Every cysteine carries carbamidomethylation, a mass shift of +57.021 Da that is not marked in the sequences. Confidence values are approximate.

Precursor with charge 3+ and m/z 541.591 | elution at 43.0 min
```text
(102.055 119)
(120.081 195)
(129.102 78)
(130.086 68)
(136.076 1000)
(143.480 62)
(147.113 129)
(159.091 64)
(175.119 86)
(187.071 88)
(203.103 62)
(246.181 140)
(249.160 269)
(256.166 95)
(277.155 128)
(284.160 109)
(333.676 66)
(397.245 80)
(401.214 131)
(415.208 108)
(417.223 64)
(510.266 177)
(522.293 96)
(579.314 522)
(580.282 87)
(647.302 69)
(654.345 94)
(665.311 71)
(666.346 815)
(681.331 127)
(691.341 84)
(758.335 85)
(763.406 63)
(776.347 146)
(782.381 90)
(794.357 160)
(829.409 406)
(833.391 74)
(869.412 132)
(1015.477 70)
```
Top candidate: YLTTEGEYSGFEVK 0.99
Modified residues: none; Elemental formula: C74H107N15O26; Share of listed intensity explained: 74%; Bonds covered: 9 of 13; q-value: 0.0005; Protein: Condensin complex subunit capg-1 (capg-1, G5EFJ4); Species: Caenorhabditis elegans; Order not shown by the fragments: Y1-L2, T3-E5, F11-E12
Fragment annotation: 136.076: imm(Y); 666.346: y6; 579.314: y5; 829.409: y7; 249.160: a2; 120.081: imm(F); 794.357: b7; 776.347: b7-H2O; 246.181: y2; 147.113: y1; 277.155: b2; 102.055: imm(E); 415.208: y7++; 522.293: y4; 187.071: int EG; 129.102: y1-H2O; 665.311: b6; 1015.477: y9; 647.302: b6-H2O; 130.086: y1-NH3; 333.676: y6++; 203.103: int TT

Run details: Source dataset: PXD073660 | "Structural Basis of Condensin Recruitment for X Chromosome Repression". The sample analysed here came from Caenorhabditis elegans. The digest was prepared with trypsin. Acquisition was done on Orbitrap Ascend.